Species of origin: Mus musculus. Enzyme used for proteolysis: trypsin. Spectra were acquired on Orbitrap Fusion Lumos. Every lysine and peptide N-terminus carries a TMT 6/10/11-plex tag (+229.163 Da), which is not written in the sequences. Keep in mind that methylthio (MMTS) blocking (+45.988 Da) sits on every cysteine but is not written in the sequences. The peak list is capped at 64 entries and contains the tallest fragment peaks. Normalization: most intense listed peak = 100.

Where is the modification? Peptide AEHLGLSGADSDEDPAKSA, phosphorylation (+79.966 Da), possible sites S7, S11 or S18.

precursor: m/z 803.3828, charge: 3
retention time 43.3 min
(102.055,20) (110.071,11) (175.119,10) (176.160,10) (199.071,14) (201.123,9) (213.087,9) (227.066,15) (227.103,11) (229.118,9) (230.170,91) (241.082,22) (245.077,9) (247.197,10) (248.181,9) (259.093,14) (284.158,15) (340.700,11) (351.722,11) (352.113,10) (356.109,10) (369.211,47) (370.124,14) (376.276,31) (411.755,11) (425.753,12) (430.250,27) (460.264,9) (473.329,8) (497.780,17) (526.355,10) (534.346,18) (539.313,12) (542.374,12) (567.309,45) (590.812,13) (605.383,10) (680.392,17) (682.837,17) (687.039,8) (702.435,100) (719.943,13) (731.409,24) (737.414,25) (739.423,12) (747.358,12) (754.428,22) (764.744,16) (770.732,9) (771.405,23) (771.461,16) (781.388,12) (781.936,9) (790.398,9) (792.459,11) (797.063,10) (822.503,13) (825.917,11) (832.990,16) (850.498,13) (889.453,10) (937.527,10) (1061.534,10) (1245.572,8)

It sits on S11: AEHLGLSGADS[Phospho]DEDPAKSA. There is a fit between b8 2+ at 497.780, b10 2+ at 590.812 and b7 at 937.527 and S11, and none between b8 2+ at 497.780, b10 2+ at 590.812 and b7 at 937.527 and S7. ion(s): y5 2+ at 351.722, y3 at 534.346 and y5 at 702.435 | fits: S11 | does not fit: S18.

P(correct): 0.99
Labelled peaks:
102.06  imm E
110.07  imm H
201.12  int(LS)
213.09  int(DP)
227.07  int(DE-H2O)
230.17  tag ion
245.08  int(DE)
284.16  b3 2+
340.70  b4 2+
351.72  y5 2+
369.21  b5 2+
425.75  b6 2+
430.25  b2
460.26  b7-H2O 2+
497.78  b8 2+
526.36  int(PAK)
534.35  y3
539.31  a3
567.31  b3
590.81  b10 2+
605.38  y4
680.39  b4
682.84  b12-H3PO4 2+
702.44  y5
737.41  b5
747.36  b13-H3PO4 2+
770.73  precursor-H3PO4 3+
822.50  a6
850.50  b6
937.53  b7
1061.53  y8
1245.57  y10-H3PO4